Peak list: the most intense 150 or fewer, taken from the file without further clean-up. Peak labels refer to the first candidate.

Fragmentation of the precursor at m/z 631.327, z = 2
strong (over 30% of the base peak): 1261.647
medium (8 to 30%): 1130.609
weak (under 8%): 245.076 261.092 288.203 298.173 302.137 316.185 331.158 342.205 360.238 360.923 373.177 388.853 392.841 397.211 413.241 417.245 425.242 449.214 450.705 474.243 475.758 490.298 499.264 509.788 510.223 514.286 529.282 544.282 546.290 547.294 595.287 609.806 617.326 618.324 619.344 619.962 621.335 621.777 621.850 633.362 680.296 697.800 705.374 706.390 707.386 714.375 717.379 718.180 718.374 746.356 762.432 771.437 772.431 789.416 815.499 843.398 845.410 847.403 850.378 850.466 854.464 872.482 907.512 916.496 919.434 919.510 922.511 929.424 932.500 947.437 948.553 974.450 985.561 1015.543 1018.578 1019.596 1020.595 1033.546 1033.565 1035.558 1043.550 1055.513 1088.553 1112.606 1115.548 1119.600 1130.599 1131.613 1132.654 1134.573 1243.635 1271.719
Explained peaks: 288.203 is y2 +LR, 417.245 is y3 +E, 546.290 is y4 +E, 617.326 is y5 +A, 718.374 is y6 +T, 932.500 is y7 +K(hib), 1033.546 is y8 +T, 1130.609 is y9 +P, 544.282 is b4, 845.410 is b7 +TAE, 974.450 is b8 +E, 1015.543 is y8-H2O, 1112.606 is y9-H2O, 1261.647 is p, 1131.613 is y9 M+1
Suggested sequence: MPTK(hib)TAEELR
Posterior probability: 0.40
Could also be: none of these - 0.60
Observed mass: 1260.639 Da

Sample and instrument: The material is from Mus musculus. Sample details: material: kidney. Digestion of the proteins employed trypsin. Recorded on timsTOF Pro. Fragment peaks have been charge-reduced to 1+ wherever their charge could be determined.